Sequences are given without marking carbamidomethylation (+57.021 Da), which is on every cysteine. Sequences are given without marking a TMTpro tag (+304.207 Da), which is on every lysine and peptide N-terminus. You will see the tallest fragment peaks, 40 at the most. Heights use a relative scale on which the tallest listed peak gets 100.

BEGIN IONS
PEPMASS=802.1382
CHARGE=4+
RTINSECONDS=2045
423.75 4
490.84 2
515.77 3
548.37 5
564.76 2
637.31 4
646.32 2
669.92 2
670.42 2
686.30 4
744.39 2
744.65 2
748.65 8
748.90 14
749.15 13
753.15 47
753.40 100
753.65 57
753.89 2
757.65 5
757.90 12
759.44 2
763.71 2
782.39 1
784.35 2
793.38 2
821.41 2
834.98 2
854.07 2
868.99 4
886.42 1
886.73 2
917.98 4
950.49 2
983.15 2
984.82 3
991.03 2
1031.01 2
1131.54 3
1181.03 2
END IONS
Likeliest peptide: RGGRDS(+79.97)DQDS(+79.97)AEEGTAEKPK (80%); else RGGRDS(+79.97)DQDSAEEGT(+79.97)AEKPK (10%)
From protein: F-box/LRR-repeat protein 3 (Fbxl3, Q8C4V4)
Peak annotations (first sequence): b5++ = 423.75; y3++ = 490.84; b7-H3PO4++ = 515.77; y2 = 548.37; b7++ = 564.76; b9-H3PO4++ = 637.31; y7++ = 669.92; y7++ isotope = 670.42; b9++ = 686.30; y11-H3PO4++ = 868.99; b18+++ = 886.73; y11++ = 917.98; y13-NH3++ = 1031.01; y15-H3PO4++ = 1131.54

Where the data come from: Species: Mus musculus. The study asks how the Parkinson's disease-linked LRRK2 G2019S variant, and a kinase-dead D1994A mutant, change LRRK2 substrate phosphorylation in mouse bone marrow-derived macrophages after lysosomal damage. Wild-type and mutant macrophages, untreated or treated with LLOMe, were compared by TMTpro 16-plex proteomics and phosphoproteomics with four replicates per condition. Sample conditions: material: bone marrow-derived macrophages. Peptides were produced with trypsin as the protease. The fragmentation method was CID, and the measurements were made on Orbitrap Eclipse.